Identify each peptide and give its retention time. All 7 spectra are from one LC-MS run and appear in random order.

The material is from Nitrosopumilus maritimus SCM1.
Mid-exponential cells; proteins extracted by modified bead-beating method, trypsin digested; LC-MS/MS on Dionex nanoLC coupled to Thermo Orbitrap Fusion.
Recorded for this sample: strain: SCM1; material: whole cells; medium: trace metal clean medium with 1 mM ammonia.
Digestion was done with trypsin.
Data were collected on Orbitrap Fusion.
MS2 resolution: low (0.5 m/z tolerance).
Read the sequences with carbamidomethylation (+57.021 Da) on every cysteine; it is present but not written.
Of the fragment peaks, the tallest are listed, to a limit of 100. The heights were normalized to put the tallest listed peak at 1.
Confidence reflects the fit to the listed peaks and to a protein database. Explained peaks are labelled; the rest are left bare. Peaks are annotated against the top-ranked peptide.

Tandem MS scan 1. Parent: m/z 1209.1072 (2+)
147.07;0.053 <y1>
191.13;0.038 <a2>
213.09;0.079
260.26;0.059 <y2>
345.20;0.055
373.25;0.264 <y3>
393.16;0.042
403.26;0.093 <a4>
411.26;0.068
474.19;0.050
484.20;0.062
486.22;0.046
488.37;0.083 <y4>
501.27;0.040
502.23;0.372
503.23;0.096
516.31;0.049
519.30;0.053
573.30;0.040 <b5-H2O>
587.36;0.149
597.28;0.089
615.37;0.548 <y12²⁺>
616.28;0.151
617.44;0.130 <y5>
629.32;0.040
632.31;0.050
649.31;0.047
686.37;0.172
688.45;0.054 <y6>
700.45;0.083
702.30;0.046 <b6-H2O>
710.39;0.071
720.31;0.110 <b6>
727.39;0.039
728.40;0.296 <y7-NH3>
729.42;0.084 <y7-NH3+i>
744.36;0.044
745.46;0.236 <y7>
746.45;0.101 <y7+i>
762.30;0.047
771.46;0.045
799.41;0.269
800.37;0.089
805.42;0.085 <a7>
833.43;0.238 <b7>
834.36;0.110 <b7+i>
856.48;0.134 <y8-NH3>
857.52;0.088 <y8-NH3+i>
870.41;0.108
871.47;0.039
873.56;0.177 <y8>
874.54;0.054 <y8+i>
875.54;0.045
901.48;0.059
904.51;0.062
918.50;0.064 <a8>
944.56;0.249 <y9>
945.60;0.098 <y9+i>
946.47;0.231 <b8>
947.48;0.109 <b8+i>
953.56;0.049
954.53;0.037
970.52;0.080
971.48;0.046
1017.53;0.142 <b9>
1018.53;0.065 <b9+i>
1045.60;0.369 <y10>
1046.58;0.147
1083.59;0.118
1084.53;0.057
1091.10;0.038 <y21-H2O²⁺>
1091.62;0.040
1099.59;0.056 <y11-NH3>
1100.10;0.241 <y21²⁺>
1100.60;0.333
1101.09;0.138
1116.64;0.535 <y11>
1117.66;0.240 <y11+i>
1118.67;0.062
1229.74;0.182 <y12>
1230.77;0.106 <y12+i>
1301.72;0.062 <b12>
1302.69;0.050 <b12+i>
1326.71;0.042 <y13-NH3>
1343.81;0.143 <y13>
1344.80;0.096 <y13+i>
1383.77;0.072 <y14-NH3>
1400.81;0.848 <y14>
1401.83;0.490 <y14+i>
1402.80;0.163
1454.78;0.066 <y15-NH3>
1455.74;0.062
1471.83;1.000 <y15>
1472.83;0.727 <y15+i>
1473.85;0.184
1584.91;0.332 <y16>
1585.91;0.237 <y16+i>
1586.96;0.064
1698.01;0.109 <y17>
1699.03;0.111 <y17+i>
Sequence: AFPDCELIAGNIATAQGAEDLIK
Chance of being right: 0.99
tR = 44.9 min

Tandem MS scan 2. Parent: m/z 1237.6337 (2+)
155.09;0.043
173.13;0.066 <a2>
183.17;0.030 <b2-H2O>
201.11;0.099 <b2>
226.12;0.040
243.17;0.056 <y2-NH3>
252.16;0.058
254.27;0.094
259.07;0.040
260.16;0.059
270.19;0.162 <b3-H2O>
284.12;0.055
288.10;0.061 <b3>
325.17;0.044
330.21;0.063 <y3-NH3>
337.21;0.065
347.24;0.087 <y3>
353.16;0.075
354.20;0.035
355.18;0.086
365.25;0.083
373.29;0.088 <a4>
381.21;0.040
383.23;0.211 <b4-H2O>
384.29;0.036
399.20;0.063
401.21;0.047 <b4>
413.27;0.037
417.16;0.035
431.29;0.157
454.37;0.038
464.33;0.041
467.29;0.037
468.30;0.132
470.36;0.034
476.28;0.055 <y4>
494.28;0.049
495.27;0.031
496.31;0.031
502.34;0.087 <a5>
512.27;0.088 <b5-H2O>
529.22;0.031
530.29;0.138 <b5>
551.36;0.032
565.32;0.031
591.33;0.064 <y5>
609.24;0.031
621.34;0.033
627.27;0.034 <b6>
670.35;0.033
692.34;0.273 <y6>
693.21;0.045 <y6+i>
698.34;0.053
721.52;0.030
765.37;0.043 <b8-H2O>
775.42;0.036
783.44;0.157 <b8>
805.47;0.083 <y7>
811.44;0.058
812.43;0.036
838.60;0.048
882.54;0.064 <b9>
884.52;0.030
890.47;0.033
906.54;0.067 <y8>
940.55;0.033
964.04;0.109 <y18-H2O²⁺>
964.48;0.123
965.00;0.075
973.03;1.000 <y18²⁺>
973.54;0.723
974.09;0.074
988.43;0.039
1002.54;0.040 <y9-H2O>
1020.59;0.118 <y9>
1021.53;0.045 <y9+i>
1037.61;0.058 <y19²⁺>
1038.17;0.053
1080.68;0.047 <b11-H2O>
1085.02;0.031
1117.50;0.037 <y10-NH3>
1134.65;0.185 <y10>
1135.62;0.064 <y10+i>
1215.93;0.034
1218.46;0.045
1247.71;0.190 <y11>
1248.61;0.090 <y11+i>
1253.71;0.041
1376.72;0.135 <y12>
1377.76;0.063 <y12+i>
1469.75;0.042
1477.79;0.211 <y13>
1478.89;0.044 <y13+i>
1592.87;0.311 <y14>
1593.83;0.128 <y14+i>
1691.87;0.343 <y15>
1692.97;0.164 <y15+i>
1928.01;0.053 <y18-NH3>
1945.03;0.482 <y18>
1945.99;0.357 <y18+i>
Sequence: VTSIEPGVVDTELNNTITDESLK
Chance of being right: 0.99
tR = 38.3 min

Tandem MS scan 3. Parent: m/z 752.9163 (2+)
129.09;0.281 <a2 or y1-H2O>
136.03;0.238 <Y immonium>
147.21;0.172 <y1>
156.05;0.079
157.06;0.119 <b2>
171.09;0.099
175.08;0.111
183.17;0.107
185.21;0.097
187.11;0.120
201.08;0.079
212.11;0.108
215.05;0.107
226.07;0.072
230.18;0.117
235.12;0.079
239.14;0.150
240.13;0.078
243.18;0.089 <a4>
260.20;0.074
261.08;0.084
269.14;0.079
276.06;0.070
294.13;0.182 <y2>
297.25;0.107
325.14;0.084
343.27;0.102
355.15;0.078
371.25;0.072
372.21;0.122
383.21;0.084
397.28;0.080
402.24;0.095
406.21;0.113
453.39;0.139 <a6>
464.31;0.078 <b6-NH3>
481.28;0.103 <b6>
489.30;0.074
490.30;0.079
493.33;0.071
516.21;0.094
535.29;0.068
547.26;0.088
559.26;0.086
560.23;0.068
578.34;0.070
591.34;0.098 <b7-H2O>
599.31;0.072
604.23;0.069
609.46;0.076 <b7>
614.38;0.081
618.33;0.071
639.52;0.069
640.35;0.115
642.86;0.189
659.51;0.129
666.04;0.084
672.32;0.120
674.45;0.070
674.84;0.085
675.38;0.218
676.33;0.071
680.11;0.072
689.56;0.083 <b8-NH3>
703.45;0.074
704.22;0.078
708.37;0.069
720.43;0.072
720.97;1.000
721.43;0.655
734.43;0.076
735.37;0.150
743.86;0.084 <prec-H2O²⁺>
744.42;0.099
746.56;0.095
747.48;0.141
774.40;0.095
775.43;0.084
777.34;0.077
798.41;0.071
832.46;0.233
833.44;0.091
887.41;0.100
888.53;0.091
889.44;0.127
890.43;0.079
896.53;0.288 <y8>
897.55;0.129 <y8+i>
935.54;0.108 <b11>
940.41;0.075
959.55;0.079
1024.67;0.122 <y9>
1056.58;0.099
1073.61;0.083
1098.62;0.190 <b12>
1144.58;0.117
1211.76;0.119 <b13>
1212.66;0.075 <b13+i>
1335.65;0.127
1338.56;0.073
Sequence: GVGGPIKPASAYLM[+15.9949]K
Chance of being right: 0.99
tR = 17.7 min

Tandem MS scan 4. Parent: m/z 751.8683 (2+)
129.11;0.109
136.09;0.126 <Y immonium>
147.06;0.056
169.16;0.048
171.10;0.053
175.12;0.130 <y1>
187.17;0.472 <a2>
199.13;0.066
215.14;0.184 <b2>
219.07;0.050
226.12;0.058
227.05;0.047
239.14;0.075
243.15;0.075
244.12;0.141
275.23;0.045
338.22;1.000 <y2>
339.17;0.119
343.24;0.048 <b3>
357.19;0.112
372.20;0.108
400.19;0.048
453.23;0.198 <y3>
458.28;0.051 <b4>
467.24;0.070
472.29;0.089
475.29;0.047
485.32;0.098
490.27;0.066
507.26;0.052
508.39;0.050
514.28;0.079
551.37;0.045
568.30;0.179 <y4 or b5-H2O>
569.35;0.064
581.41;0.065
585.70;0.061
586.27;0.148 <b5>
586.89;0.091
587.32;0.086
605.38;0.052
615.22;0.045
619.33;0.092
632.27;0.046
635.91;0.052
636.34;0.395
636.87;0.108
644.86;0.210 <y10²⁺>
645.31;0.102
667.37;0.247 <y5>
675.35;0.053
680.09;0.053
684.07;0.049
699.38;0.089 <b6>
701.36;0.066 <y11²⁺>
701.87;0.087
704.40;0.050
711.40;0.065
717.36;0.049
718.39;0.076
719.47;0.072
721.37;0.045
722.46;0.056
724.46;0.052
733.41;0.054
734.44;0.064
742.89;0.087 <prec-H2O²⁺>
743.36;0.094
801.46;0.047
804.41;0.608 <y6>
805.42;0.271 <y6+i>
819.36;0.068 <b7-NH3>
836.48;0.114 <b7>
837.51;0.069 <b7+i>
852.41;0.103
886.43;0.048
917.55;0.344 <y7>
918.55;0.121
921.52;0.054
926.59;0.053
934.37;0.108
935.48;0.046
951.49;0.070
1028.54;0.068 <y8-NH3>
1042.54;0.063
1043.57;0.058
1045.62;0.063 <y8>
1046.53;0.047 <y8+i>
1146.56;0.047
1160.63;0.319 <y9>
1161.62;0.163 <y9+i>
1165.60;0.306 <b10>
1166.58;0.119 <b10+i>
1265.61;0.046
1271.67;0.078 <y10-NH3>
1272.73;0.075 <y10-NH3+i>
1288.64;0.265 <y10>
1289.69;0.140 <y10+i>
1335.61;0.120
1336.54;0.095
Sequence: TIQDQIHVDDYR
Chance of being right: 0.99
tR = 17.2 min

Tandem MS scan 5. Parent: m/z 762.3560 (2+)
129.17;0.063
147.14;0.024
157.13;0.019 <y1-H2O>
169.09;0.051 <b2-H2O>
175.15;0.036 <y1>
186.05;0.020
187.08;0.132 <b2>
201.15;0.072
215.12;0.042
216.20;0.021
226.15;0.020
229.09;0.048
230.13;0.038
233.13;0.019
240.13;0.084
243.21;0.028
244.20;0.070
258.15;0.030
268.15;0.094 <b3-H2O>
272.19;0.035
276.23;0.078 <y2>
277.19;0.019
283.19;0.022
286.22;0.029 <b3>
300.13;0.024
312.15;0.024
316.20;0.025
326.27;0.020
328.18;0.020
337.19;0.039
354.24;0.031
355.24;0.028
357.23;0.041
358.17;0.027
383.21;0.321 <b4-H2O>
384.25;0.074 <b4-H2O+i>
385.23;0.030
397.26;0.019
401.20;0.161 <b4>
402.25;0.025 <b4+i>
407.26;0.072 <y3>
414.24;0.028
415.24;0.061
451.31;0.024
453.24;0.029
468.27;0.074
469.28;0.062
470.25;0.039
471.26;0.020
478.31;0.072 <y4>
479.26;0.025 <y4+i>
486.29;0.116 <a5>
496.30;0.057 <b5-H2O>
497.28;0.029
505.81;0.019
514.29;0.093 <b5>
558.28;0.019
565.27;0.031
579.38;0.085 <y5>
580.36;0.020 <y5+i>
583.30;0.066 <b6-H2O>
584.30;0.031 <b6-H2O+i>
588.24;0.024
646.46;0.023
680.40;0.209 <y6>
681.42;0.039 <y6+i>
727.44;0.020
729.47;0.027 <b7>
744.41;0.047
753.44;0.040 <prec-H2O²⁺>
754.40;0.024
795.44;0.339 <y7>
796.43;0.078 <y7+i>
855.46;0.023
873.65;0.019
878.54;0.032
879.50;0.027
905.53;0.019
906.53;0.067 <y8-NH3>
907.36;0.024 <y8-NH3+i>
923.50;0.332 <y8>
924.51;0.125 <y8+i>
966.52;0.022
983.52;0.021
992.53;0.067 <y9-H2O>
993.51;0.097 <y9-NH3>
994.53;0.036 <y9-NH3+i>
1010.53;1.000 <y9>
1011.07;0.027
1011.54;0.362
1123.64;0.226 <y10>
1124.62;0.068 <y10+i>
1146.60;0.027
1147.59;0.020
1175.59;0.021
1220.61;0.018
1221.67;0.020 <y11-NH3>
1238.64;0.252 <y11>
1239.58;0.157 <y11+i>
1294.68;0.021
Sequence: EGVDLSQDTTAMTR
Chance of being right: 0.99
tR = 18.7 min

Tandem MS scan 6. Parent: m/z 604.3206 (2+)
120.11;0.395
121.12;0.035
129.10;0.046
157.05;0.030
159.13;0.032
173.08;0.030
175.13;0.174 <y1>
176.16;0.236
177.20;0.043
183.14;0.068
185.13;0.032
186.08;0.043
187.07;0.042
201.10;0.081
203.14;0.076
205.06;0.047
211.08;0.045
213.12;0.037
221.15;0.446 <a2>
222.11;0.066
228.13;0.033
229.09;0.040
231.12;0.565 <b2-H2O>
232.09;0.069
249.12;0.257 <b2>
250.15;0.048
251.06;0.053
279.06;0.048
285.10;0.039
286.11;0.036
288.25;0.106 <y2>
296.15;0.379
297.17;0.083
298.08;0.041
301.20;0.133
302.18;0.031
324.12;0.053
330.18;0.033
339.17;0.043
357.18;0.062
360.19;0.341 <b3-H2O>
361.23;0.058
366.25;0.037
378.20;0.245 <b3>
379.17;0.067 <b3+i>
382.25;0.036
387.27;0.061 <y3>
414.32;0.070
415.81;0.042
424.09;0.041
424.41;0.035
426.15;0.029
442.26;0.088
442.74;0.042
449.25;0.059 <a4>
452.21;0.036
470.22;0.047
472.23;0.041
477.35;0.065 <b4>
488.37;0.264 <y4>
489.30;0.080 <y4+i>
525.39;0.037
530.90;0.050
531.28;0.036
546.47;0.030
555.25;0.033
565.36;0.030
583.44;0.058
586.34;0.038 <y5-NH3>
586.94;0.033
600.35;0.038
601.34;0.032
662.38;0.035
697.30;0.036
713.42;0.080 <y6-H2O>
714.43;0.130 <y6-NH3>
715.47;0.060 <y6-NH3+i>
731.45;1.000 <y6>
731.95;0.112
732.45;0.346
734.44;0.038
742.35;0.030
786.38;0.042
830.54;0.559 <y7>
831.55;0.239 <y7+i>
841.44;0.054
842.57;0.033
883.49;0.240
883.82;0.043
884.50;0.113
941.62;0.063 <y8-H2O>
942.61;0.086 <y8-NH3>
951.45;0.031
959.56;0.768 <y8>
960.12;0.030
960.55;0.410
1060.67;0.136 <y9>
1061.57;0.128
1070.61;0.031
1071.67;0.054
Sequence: FTEVQDTVIR
Chance of being right: 0.99
tR = 18.3 min

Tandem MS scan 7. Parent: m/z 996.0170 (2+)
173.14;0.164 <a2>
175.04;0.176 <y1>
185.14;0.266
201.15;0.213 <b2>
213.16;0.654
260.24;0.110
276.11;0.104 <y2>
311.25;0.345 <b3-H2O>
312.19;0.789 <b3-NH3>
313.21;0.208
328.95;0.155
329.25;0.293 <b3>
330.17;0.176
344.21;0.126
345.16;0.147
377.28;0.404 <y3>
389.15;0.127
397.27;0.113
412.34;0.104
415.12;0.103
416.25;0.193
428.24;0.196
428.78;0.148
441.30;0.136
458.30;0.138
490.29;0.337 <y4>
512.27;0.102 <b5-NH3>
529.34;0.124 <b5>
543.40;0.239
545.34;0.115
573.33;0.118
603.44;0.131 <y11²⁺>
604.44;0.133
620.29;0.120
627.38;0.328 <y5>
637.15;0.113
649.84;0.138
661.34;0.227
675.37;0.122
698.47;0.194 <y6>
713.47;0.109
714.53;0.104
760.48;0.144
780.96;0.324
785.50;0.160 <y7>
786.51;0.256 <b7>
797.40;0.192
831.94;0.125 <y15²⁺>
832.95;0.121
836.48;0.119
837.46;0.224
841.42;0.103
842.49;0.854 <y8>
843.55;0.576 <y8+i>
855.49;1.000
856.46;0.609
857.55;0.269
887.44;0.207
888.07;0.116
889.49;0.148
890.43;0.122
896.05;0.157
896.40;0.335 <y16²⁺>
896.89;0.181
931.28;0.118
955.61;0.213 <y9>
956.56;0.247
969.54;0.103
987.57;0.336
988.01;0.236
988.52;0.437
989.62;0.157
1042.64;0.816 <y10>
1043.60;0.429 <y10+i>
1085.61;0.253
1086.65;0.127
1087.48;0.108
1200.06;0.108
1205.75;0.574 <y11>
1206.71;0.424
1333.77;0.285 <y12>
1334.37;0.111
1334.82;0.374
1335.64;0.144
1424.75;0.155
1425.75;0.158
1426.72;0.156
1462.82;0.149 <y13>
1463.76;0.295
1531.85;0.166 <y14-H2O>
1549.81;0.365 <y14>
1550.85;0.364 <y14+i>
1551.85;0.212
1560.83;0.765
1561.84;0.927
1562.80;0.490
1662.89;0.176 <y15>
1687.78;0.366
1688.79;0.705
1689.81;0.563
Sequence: LSQLSEQYSIGSAHITTR
Chance of being right: 0.99
tR = 22.4 min